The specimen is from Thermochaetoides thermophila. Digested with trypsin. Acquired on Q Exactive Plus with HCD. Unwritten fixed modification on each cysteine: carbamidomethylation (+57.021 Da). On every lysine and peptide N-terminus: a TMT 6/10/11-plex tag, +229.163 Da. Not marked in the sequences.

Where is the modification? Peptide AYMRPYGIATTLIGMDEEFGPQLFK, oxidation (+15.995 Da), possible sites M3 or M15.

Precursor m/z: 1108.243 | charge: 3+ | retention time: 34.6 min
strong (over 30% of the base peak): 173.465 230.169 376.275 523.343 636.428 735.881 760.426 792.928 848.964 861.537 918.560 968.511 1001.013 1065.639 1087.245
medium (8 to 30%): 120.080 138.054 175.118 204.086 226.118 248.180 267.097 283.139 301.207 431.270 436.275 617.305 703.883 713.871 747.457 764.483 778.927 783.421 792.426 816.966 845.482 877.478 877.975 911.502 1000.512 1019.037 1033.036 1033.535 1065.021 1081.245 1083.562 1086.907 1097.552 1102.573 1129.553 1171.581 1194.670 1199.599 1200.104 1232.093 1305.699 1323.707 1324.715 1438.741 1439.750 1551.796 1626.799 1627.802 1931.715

Placement on M3 fits b(11)++ at 735.881, b(12)++ at 792.426 and b(13)++ at 848.964; placement on M15 does not. The peptide is AYM(+15.99)RPYGIATTLIGMDEEFGPQLFK; the site is M3.

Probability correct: 0.99
Fragment ions:
- y(1), 376.275
- y(2), 523.343
- y(3), 636.428
- y(4), 764.483
- y(5), 861.537
- y(5)++, 431.270
- y(6), 918.560
- y(8), 1194.670
- y(9), 1323.707
- y(10), 1438.741
- y(12), 1626.799
- b(1), 301.207
- b(11)++, 735.881
- b(12)++, 792.426
- b(13)++, 848.964
- b(14)++, 877.478
- b(16)++, 1000.512
- b(17)++, 1065.021
- b(18)++, 1129.553
- y(4)-NH3, 747.457
- y(9)-H2O, 1305.699
- y(15)-H2O++, 968.511
- y(16)-H2O++, 1019.037
- b(12)-H2O++, 783.421
- a(2), 436.275
- parent-CH4SO+++, 1086.907
- parent-NH3+++, 1102.573
- PQ internal, 226.118
- GPQ internal, 283.139
- immonium F, 120.080
- tag ion, 230.169
- b(12)++ iso1, 792.928
- b(14)++ iso1, 877.975
- b(16)++ iso1, 1001.013
- parent-CH4SO+++ iso1, 1087.245
- y(9) iso1, 1324.715
- y(10) iso1, 1439.750
- y(12) iso1, 1627.802